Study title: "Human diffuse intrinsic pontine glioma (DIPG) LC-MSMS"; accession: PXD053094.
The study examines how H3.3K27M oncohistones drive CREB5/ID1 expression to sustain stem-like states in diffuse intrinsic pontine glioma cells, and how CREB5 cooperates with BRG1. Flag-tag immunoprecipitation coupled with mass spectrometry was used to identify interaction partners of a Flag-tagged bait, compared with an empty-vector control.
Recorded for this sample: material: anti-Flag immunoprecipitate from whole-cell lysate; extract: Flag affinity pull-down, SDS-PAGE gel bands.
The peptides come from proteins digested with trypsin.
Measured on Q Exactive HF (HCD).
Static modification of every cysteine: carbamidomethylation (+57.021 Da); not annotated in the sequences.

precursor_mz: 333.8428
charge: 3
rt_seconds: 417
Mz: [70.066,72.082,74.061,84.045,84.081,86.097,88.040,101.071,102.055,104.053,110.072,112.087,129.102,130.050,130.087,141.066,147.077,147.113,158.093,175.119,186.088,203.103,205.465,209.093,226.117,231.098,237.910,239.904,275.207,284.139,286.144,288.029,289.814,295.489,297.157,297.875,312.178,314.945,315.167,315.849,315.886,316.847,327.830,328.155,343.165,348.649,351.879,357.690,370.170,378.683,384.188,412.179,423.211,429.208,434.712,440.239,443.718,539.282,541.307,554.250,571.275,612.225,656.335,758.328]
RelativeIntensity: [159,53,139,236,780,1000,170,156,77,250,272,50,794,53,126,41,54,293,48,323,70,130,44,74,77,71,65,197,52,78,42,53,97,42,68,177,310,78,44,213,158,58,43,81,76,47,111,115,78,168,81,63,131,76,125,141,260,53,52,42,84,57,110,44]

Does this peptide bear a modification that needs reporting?
No, none to report.

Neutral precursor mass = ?
998.507 Da, found by subtracting 1.00728 from the m/z and multiplying the difference by 3.

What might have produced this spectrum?
ITEDHEKK
Probability correct: 99%

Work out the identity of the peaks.
74.06 y1++, 84.05 immonium E-H2O, 84.08 immonium K-NH3, 86.10 immonium L/I, 88.04 immonium D, 102.06 immonium E, 110.07 immonium H, 129.10 y1-H2O, 130.09 y1-NH3, 147.11 y1, 275.21 y2, 384.19 y6-H2O++, 434.71 y7-H2O++, 443.72 y7++, 541.31 y4, 656.34 y5

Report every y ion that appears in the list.
y1, y2, y4, y5 and y7.

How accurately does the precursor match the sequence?
A theoretical m/z of 333.8417 puts the error at +3.3 ppm.